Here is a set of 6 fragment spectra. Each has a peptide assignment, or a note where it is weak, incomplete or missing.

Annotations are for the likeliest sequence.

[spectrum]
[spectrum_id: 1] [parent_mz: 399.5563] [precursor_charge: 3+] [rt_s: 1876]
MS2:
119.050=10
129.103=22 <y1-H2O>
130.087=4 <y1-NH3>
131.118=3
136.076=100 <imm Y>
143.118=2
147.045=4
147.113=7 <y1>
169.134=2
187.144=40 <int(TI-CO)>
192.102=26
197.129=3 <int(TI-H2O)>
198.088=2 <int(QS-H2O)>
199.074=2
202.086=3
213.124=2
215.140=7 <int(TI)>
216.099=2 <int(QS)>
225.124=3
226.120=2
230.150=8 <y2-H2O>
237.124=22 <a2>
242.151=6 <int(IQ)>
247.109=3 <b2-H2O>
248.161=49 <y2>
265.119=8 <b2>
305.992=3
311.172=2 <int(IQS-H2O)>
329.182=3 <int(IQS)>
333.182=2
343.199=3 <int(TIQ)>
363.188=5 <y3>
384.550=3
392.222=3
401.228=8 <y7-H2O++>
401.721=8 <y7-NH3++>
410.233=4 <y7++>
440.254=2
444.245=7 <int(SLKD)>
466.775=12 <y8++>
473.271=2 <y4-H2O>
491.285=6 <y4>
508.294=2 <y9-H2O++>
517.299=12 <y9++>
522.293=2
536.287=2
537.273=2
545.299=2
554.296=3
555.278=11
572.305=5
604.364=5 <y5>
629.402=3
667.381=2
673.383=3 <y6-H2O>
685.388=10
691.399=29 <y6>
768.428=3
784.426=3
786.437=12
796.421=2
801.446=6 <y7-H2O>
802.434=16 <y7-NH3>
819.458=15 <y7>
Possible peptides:
* YTIQSLKDTK (high, 99%)
Chemical formula: C53H89N13O18
Calculated monoisotopic mass: 1195.6449 Da
Intensity explained: 77%

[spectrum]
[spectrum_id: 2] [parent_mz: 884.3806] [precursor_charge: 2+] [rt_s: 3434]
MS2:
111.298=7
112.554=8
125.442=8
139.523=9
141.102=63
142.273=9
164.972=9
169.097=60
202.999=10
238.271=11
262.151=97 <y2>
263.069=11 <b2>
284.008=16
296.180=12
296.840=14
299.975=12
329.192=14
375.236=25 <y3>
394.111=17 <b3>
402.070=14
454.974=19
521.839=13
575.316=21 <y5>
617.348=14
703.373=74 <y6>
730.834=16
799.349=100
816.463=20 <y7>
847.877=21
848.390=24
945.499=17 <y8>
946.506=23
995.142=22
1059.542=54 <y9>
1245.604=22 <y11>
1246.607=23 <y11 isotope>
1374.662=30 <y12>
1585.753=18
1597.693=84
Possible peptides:
* DM[+15.9949]MEDANEIQEALSR (medium, 80%)
* DMM[+15.9949]EDANEIQEALSR (very low, 20%)
Too few site-determining ions to place the modification firmly.

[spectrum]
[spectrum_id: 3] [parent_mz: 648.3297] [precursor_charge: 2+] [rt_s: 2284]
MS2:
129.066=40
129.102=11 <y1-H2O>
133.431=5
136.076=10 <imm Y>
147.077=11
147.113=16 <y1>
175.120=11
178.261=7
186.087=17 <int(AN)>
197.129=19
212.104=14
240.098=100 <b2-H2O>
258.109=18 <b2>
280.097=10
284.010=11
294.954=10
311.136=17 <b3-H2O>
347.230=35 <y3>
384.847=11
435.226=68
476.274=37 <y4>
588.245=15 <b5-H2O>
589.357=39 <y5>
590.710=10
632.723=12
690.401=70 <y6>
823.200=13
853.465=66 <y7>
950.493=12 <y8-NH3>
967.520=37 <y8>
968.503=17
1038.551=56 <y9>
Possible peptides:
* EQANYTIQ[+0.9840]SLK (high, 99%)
Chemical formula: C56H90N14O21
Calculated monoisotopic mass: 1294.6405 Da
Intensity explained: 67%

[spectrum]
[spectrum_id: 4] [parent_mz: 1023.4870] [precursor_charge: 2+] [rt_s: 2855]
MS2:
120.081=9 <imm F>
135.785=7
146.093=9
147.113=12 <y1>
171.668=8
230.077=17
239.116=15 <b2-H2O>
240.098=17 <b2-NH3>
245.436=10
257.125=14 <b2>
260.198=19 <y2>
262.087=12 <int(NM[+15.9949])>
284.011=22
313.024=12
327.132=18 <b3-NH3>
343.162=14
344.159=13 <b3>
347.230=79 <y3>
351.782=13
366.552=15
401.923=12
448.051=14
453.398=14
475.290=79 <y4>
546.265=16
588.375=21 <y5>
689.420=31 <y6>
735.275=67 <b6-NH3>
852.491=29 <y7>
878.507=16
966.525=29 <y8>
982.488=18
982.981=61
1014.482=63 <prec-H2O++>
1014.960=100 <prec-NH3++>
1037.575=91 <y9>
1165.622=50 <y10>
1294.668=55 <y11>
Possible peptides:
* QQSFNM[+15.9949]EQANYTIQSLK (high, 99%)
Chemical formula: C87H136N24O31S
Calculated monoisotopic mass: 2044.9524 Da
Intensity explained: 75%

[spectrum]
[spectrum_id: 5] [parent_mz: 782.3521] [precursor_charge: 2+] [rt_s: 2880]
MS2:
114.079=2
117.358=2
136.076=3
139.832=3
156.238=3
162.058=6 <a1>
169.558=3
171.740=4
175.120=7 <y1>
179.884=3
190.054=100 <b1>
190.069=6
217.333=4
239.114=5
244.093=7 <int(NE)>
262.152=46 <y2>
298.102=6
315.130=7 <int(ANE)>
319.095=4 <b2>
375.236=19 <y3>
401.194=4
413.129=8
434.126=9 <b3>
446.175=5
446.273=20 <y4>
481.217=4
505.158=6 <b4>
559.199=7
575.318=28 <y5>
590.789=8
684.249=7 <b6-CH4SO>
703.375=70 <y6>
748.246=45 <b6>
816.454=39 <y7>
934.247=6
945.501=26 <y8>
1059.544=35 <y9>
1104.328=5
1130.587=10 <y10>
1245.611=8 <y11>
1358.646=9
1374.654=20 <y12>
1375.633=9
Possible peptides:
* [+42.0106]-M[+15.9949]EDANEIQEALSR (high, 99%)
Chemical formula: C62H102N18O27S
Calculated monoisotopic mass: 1562.6883 Da
Intensity explained: 83%

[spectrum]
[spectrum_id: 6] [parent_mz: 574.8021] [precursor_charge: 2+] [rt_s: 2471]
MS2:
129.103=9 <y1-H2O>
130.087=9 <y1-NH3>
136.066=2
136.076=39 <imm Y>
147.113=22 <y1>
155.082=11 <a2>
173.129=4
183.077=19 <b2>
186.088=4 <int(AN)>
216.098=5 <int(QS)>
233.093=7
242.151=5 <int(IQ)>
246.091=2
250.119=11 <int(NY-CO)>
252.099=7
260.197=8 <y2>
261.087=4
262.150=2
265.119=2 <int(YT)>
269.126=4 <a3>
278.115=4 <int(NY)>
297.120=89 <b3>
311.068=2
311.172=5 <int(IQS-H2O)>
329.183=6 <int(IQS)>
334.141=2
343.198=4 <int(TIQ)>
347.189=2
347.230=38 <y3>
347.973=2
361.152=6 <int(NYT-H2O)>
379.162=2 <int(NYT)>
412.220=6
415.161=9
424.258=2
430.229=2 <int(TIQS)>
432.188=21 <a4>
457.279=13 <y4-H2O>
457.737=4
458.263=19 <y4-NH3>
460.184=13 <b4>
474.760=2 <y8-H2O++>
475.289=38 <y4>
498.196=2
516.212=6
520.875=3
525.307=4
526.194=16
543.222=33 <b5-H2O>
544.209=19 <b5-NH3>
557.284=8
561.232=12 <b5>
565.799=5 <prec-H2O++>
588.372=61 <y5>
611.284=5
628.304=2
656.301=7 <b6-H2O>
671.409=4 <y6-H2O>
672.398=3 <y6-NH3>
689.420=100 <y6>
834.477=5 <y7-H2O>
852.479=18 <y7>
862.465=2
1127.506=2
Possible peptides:
* [-17.0265]-QANYTIQSLK (high, 99%)
Chemical formula: C51H81N13O17
Calculated monoisotopic mass: 1147.5873 Da
Intensity explained: 86%

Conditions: The sample originates from Homo sapiens. For these spectra the fragmentation method was HCD.